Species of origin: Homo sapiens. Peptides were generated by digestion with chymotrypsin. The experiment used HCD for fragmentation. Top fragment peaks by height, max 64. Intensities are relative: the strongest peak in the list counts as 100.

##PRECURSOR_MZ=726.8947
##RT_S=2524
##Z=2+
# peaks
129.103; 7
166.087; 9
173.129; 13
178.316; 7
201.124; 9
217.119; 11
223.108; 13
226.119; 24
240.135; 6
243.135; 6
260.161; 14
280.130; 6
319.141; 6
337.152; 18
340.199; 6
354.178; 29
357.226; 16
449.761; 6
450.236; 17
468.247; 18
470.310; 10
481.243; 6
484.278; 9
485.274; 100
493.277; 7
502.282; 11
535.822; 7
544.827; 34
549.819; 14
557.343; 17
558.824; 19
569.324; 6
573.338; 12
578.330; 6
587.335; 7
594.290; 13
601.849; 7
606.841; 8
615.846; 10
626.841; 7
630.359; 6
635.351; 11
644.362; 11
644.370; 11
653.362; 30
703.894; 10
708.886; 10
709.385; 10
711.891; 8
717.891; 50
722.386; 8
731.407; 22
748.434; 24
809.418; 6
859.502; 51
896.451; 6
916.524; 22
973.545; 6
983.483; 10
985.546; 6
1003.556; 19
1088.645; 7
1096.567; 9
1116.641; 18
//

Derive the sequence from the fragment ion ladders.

From precursor m/z 726.8947 and charge 2+, the neutral mass comes to 1451.775 Da.

From the C-terminus, the y series, with water plus one proton (19.018) as its origin:
y1 166.087: +147.069 = F
y2 223.108: +57.021 = G
y3 280.130: +57.022 = G
y4 337.152: +57.022 = G
y5 450.236: +113.084 = L/I
y7 594.290: +144.054 = tentatively G + S, order unknown
y8 722.386: +128.096 = K
y9 809.418: +87.032 = S
y10 896.451: +87.033 = S
y11 983.483: +87.032 = S
y12 1096.567: +113.084 = L/I
Spacing between the final y ion and MH+: 356.22 = a stretch that the mass alone does not identify

The b-ion series, read from the N-terminus, with a start of 1.007 (one proton):
b2 201.124: +200.117 = tentatively L/I + S, or T + V, order unknown
b3 357.226: +156.102 = R
b4 470.310: +113.084 = L/I
b5 557.343: +87.033 = S
b6 644.370: +87.027 = S
b7 731.407: +87.037 = S
b8 859.502: +128.095 = K
b9 916.524: +57.022 = G
b10 1003.556: +87.032 = S
b11 1116.641: +113.085 = L/I

That gives <200.117>RLSSSKGSLGGGF; these steps do not settle the rest. Any L could be I.

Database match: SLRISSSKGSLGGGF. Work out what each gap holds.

200.117: SL, 200.116 by calculation
Whole peptide: calculated 1451.773 Da, measured 1451.775.

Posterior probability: 99%
Fragment annotation: {"y1": 166.087, "a2": 173.129, "b2": 201.124, "y2": 223.108, "y3": 280.130, "y4-H2O": 319.141, "y4": 337.152, "b3-NH3": 340.199, "b3": 357.226, "b9-H2O++": 449.761, "y5": 450.236, "b4": 470.310, "b10-H2O++": 493.277, "b10++": 502.282, "b11-H2O++": 549.819, "b5": 557.343, "b11++": 558.824, "b12-H2O++": 578.330, "b12++": 587.335, "y7": 594.290, "b13-H2O++": 606.841, "b13++": 615.846, "y13++": 626.841, "b14-H2O++": 635.351, "b14++": 644.362, "b6": 644.370, "prec-H2O++": 717.891, "y8": 722.386, "b7": 731.407, "y9": 809.418, "b8": 859.502, "y10": 896.451, "b9": 916.524, "y11": 983.483, "b10-H2O": 985.546, "b10": 1003.556, "a11": 1088.645, "y12": 1096.567, "b11": 1116.641}